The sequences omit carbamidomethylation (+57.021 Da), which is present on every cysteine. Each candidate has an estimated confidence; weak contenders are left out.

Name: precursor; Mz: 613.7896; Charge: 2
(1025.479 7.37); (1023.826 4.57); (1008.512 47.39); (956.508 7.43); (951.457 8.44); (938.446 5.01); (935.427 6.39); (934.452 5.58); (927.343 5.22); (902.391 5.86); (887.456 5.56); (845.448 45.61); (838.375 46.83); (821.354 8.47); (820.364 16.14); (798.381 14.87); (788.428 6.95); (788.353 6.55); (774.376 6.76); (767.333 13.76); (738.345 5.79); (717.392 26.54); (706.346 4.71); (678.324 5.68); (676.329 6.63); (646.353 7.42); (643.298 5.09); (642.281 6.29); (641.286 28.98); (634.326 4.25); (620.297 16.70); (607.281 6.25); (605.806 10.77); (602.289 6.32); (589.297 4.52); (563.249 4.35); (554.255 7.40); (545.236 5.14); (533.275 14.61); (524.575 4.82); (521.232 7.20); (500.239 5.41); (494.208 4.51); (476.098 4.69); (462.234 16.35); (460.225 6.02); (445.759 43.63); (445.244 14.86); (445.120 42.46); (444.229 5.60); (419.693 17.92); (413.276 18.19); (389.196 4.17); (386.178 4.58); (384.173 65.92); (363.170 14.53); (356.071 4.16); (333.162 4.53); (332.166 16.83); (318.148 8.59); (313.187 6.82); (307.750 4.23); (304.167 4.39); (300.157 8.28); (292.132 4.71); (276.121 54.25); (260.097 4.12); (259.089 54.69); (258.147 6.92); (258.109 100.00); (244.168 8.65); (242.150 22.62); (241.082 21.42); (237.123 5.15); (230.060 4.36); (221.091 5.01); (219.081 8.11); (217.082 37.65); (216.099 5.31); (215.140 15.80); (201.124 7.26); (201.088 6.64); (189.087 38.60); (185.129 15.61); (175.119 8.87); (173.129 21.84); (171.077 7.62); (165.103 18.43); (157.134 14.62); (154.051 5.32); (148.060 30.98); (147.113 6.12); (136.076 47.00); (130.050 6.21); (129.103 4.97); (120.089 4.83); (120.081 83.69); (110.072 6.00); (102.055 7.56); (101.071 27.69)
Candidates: {"YVNKDMSIQE": 0.40, "something unlisted": 0.60}
Assignments: y1 at 148.060, y2 at 276.121, y3 at 389.196, y5 at 607.281, b5 at 620.297, b7 at 838.375, b7++ at 419.693, b8 at 951.457, y1-H2O at 130.050, y2-H2O at 258.109, y2-NH3 at 259.089, b5-H2O at 602.289, b7-H2O at 820.364, b7-NH3 at 821.354, b8-NH3 at 934.452, MSI internal at 332.166, MSIQ internal at 460.225, immonium Q at 101.071, immonium E at 102.055, immonium Y at 136.076

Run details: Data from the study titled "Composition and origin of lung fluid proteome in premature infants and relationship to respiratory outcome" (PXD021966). The sample is from Homo sapiens. Experimental condition: material: tracheal aspirate; clinical group: intubated premature infant with lung injury. Protease used: trypsin. Acquired on Q Exactive with HCD.